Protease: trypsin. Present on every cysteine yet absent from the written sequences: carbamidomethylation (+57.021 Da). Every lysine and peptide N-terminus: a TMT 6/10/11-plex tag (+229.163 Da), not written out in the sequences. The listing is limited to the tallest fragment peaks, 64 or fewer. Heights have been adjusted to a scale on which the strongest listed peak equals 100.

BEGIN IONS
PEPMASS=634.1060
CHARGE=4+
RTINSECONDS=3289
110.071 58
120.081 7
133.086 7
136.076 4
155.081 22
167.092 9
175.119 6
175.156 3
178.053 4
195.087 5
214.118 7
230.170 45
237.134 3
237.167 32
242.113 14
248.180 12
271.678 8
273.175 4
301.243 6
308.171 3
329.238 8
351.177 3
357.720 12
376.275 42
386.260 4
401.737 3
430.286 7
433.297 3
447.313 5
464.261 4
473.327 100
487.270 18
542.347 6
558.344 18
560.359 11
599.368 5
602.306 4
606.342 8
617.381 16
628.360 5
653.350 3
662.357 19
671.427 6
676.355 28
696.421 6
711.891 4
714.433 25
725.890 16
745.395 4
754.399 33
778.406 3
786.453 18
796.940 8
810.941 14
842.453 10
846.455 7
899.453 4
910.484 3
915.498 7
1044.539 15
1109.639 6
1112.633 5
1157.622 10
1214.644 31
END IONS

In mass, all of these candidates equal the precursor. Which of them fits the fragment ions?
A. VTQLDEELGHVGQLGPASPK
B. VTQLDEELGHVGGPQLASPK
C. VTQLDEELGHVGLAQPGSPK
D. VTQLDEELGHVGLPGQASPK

(C)
In terms of matched b and y ions, the counts are 16 for A, 16 for B, 22 for C and 17 for D.

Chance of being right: 99%
Peak annotations:
376.275  y1
473.327  y2
237.167  y2++
560.359  y3
617.381  y4
714.433  y5
357.720  y5++
329.238  b1
430.286  b2
558.344  b3
671.427  b4
786.453  b5
915.498  b6
1044.539  b7
1157.622  b8
1214.644  b9
676.355  b10++
725.890  b11++
754.399  b12++
810.941  b13++
846.455  b14++
910.484  b15++
542.347  y3-H2O
271.678  y3-H2O++
599.368  y4-H2O
696.421  y5-H2O
745.395  b12-H2O++
301.243  a1
155.081  int. PG
167.092  int. GH-CO
195.087  int. GH
237.134  int. HV
242.113  int. PGS
308.171  int. LGH
351.177  int. GHVG
110.071  Imm-H
230.170  intact tag